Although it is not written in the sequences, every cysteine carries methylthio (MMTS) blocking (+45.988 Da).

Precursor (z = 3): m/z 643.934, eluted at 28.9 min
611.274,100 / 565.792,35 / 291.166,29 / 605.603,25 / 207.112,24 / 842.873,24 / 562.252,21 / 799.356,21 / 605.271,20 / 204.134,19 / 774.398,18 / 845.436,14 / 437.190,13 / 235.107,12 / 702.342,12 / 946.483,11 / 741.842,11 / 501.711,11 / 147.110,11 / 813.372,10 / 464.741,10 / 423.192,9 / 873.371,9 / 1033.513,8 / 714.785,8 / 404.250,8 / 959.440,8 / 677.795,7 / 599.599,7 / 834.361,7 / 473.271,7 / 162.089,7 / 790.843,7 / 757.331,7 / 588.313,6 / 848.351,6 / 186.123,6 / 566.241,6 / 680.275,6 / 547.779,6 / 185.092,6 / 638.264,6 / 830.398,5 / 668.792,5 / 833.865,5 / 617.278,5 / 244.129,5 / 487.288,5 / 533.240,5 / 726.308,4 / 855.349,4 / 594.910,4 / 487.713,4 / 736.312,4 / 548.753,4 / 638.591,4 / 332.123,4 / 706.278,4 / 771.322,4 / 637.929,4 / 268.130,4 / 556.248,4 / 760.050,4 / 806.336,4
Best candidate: FSDKEEHEQNDS(ph)ISGK
Confidence: secure, 99%
Calculated mass: 1928.7789 Da; Cleavages seen: 10 of 15; From protein: PHD finger protein 3 (PHF3, Q92576); Taxon: Homo sapiens; Residues the ladder does not order: D3-E6, Q9-D11
Interpreted peaks:
- 147.110: y1
- 186.123: y2-H2O
- 204.134: y2
- 207.112: a2
- 235.107: b2
- 244.129: internal DK
- 291.166: y3
- 332.123: b3-H2O
- 404.250: y4
- 437.190: b7^2+
- 473.271: y5-H3PO4
- 501.711: b8^2+
- 548.753: y10-H3PO4^2+
- 594.910: y15^3+
- 611.274: prec-H3PO4^3+
- 637.929: prec-H2O^3+
- 638.264: prec-H2O^3+ isotope
- 677.795: y12-H3PO4^2+
- 680.275: b11^2+
- 702.342: y7-H3PO4
- 714.785: b12-H3PO4^2+
- 736.312: b6
- 741.842: y13-H3PO4^2+
- 771.322: b13-H3PO4^2+
- 799.356: y14-H3PO4^2+
- 830.398: y8-H3PO4
- 842.873: y15-H3PO4^2+
- 848.351: y14^2+
- 873.371: b7
- 959.440: y9-H3PO4

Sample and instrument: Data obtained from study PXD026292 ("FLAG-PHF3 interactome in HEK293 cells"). This sample is of Homo sapiens origin. Recorded for this sample: strain: HEK293T; material: cells (anti-FLAG immunoprecipitate); time: 48 h after transfection. The peptides come from proteins digested with trypsin. Mass spectrometer: Q Exactive. Fragmentation method: HCD.